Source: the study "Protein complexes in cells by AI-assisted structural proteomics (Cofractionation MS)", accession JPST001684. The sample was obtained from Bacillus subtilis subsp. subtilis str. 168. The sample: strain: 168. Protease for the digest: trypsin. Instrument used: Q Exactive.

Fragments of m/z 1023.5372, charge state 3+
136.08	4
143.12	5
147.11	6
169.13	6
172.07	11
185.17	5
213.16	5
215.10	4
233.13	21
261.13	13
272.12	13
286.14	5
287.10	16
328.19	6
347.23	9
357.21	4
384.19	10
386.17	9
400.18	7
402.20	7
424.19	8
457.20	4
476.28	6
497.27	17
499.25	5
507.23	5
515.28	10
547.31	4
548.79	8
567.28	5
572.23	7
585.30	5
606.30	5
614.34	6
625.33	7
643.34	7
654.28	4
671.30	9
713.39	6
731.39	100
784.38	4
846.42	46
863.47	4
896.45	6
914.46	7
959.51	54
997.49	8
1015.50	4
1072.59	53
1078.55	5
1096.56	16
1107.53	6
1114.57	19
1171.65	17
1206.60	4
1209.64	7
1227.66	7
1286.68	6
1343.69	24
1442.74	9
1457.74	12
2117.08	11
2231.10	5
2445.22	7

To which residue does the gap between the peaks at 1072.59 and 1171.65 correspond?
The distance between the peaks is 99.06, which fits the residue mass of valine (V), 99.07.

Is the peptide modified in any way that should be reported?
Yes, as follows: deamidation on N8.

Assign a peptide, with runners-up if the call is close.
AATGTIQN(deam)GVTVIVDGINGDVIIDPSAETVK, high

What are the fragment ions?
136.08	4 ?
143.12	5 ?
147.11	6 y1
169.13	6 ?
172.07	11 internal NG
185.17	5 internal VI-CO
213.16	5 internal VI
215.10	4 internal VD
233.13	21 ?
261.13	13 ?
272.12	13 internal N(deam)GV
286.14	5 internal DGI
287.10	16 internal NGD
328.19	6 internal IVD
347.23	9 y3
357.21	4 internal GVTV
384.19	10 b5-H2O
386.17	9 internal NGDV
400.18	7 internal QN(deam)GV
402.20	7 b5
424.19	8 ?
457.20	4 ?
476.28	6 y4
497.27	17 b6-H2O
499.25	5 ?
507.23	5 ?
515.28	10 b6
547.31	4 y5
548.79	8 ?
567.28	5 ?
572.23	7 ?
585.30	5 ?
606.30	5 ?
614.34	6 ?
625.33	7 b7-H2O
643.34	7 b7
654.28	4 ?
671.30	9 ?
713.39	6 y7-H2O
731.39	100 y7
784.38	4 ?
846.42	46 y8
863.47	4 ?
896.45	6 b10-H2O
914.46	7 b10
959.51	54 y9
997.49	8 b11-H2O
1015.50	4 b11
1072.59	53 y10
1078.55	5 ?
1096.56	16 b12-H2O
1107.53	6 ?
1114.57	19 b12
1171.65	17 y11
1206.60	4 ?
1209.64	7 b13-H2O
1227.66	7 b13
1286.68	6 y12
1343.69	24 y13
1442.74	9 ?
1457.74	12 y14
2117.08	11 ?
2231.10	5 ?
2445.22	7 ?

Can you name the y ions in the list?
y1, y3, y4, y5, y7, y8, y9, y10, y11, y12, y13 and y14.

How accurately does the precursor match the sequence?
Since the calculated m/z is 1023.5381, the error works out to -0.9 ppm.

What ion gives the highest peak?
m/z 731.39, ion y7, the last 7 residues (PSAETVK), charge 1+.

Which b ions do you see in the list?
b5, b6, b7, b10, b11, b12 and b13.